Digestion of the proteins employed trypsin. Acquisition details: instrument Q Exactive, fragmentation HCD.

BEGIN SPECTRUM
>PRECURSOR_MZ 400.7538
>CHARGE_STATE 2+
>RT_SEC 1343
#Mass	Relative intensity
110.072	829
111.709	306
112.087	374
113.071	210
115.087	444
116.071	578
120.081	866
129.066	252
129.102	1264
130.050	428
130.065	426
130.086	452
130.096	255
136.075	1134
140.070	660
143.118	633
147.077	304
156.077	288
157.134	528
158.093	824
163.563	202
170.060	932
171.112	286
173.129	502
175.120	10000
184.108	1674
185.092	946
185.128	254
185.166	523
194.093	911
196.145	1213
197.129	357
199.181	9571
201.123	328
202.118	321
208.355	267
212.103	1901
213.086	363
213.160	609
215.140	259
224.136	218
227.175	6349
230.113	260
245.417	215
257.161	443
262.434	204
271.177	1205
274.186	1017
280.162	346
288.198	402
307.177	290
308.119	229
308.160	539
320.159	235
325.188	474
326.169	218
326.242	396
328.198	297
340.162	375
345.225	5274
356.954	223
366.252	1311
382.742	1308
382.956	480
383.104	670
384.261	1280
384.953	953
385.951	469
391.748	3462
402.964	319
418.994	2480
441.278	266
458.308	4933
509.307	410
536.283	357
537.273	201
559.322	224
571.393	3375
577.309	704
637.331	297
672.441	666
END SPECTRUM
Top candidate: QTIIAVR (confidence 0.99)
Modifications: none
Molecular formula: C35H65N11O10
Calculated monoisotopic mass: 799.4916 Da
Matched intensity: 62%
Residues whose order the peaks leave open: none
Peaks accounted for: 175.120 y1, 199.181 internal II-CO, 227.175 internal II, 345.225 y3, 458.308 y4, 391.748 parent-H2O++, 571.393 y5, 212.103 b2-H2O, 274.186 y2, 158.093 y1-NH3, 672.441 y6, 143.118 internal AV-CO, 157.134 internal IA-CO, 325.188 b3-H2O, 257.161 y2-NH3, 509.307 b5-H2O, 112.087 imm R-NH3, 213.086 b2-NH3, 197.129 internal TI-H2O, 202.118 a2, 328.198 y3-NH3, 171.112 internal AV, 441.278 y4-NH3, 230.113 b2, 215.140 internal TI, 185.128 internal IA, 326.169 b3-NH3